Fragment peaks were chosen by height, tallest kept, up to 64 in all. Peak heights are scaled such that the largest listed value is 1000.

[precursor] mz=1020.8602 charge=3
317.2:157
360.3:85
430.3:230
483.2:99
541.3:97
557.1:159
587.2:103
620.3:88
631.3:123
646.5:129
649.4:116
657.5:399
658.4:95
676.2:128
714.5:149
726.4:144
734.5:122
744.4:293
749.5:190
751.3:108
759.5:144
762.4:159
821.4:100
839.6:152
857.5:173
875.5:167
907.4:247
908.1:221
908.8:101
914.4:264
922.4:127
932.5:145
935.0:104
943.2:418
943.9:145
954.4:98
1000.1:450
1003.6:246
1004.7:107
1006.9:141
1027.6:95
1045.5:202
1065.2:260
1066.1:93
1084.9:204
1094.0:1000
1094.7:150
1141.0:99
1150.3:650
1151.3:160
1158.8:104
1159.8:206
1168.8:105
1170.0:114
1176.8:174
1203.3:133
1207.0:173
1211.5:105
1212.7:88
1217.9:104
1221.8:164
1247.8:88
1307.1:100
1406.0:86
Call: STTIDMILGMIAPTHGTVSVLGHAPQDAAR - 0.90
Mods: none
Molecular formula: C131H218N38O42S2
Theoretical neutral mass: 3059.5532 Da
Backbone bonds with an ion: 10 of 29
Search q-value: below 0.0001
Stretches of unproven order: S1-M6, M10-I11, P13-V18, S19-L21, G22-A24, P25-D27, A28-R30
Labelled peaks: 317.2: y3, 649.4: b6, 657.5: y6, 658.4: y6 M+1, 744.4: b7-18, 762.4: b7, 857.5: b8-18, 875.5: b8, 922.4: y9, 932.5: b9, 943.2: y19(2+), 1065.2: y21(2+), 1094.0: y22(2+), 1150.3: y23(2+), 1176.8: b11, 1207.0: y24(2+), 1221.8: y12, 1247.8: b12

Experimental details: The sample was taken from Cutibacterium granulosum DSM 20700. Proteins were digested with trypsin. Recorded with CID fragmentation (instrument: Orbitrap Fusion Lumos). Low-resolution MS/MS; allow 0.5 m/z on fragment masses.